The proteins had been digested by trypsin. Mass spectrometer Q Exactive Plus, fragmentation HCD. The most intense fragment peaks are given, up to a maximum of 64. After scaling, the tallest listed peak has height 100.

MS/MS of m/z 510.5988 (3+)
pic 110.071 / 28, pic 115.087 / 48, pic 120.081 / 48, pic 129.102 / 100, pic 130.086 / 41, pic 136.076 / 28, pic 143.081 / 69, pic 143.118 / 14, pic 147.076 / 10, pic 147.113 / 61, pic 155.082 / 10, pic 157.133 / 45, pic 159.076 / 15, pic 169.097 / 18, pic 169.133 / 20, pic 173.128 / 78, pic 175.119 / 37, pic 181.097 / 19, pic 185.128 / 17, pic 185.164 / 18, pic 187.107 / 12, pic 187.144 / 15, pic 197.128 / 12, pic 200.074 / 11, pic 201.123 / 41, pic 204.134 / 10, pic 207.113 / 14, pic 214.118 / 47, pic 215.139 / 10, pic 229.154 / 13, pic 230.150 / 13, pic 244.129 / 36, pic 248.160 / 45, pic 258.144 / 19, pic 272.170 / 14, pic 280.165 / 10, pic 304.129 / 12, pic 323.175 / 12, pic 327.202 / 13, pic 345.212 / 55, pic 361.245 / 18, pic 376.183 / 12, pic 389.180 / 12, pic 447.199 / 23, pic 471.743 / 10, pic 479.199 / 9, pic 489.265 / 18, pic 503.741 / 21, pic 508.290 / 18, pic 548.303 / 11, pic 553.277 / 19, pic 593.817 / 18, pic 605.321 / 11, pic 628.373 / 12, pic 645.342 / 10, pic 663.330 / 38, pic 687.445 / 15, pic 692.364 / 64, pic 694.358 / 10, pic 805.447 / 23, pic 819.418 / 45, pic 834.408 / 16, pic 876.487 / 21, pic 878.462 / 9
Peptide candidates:
1) M[Oxidation]PVSAM[Oxidation]GHNLVLTK	fairly confident, 90%
PTMs: oxidation on M1 and oxidation on M6 | Chemical formula: C65H112N18O20S2 | Monoisotopic mass: 1528.7742 Da | Precursor mass error: +0.3 ppm | Intensity explained: 25% | Cleavages seen: 6 of 13 | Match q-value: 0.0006 | Measured neutral mass: 1528.775 Da
Fragment annotation: 110.07 is imm. H; 129.10 is y1-H2O; 130.09 is y1-NH3; 147.11 is y1; 181.10 is b2-CH4SO; 230.15 is y2-H2O; 248.16 is y2; 280.17 is b3-CH4SO; 361.25 is y3; 479.20 is b9²⁺; 489.27 is prec-CH4SO³⁺; 593.82 is y11²⁺; 687.45 is y6